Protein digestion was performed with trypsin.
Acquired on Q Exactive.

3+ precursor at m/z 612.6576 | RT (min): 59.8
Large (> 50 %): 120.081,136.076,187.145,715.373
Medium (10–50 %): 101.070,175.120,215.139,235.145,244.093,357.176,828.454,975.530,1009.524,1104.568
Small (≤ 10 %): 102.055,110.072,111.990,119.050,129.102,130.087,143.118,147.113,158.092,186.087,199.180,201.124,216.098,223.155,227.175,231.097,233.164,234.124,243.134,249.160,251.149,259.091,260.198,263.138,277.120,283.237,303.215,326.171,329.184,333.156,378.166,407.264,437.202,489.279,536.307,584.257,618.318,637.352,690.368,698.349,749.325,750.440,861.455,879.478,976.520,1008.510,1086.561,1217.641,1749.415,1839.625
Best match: YVGDALLEFLPEGEKR, probability 0.99
Mods: none
Molecular formula: C84H130N20O26
Precursor error: +2.4 ppm
Backbone bonds with an ion: 10 of 15
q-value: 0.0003
Protein match: DUF4139 domain-containing protein (TPE_0016, S6A7Q9)
Residues: 430-445
Neutral mass: 1834.951 Da
Order taken from the database: Y1-V2, G3-L6, G13-E14
Fragment ions: 102.055 [immonium E], 120.081 [immonium F], 136.076 [immonium Y], 158.092 [y1-NH3], 175.120 [y1], 199.180 [int. LL-CO], 227.175 [int. LL], 235.145 [a2], 243.134 [int. LE], 244.093 [int. GDA], 263.138 [b2], 277.120 [int. EF], 303.215 [y2], 357.176 [int. GDAL], 489.279 [y4], 618.318 [y5], 698.349 [y6-NH3], 715.373 [y6], 828.454 [y7], 975.530 [y8], 1008.510 [b9], 1086.561 [y9-H2O], 1104.568 [y9], 1217.641 [y10]
Further peaks fit a co-eluting peptide: TIEELTEFLK (2+, m/z 611.83): 147.113 [y1], 215.139 [b2], 260.198 [y2], 407.264 [y3], 536.307 [y4], 637.352 [y5], 750.440 [y6], 879.478 [y7]